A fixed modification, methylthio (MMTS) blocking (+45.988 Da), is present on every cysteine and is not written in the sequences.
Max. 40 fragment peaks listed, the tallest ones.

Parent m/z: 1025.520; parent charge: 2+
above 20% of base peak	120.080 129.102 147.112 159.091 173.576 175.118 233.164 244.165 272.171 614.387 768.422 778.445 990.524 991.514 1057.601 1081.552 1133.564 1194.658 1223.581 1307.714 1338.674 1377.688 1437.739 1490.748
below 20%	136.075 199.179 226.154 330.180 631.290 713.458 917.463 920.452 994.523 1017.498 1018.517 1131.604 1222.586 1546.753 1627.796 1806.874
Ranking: {"KFLDGNELTLADCNLLPK": "90%"}
Modified residues: only the fixed ones
Molecular formula: C90H148N22O28S2
Cleavages seen: 6 of 17
Source protein: Chloride intracellular channel protein 1 (Clic1, Q9Z1Q5)
Position in protein: 166-183
Protein's organism: Mus musculus
Residues the ladder does not order: K1-D4, G5-L8, A11-L16
Peak annotations:
- immonium F, 120.080
- y1-H2O, 129.102
- y1, 147.112
- y2-H2O, 226.154
- y2, 244.165
- b8, 917.463
- a9, 990.524
- b9, 1018.517
- b10, 1131.604
- y10, 1133.564
- y14, 1546.753
- b16, 1806.874

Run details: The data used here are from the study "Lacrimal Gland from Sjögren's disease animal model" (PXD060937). Source species: Mus musculus. Lacrimal glands lysed in 8 M urea buffer, sonicated; 200 µg protein digested with trypsin/Lys-C on S-Trap; nanoLC (C18, 120 min gradient) on Orbitrap Fusion, DDA top-20 HCD, label-free quantitation. The sample: material: lacrimal gland; strain: NOR/LtJ (NOD-derived); health: Sjögren's disease model (dry eye); time: 38 weeks of age; extract: urea lysate, S-Trap tryptic digest. The digestion used trypsin. MS2 spectra: HCD, acquired on Orbitrap Fusion ETD.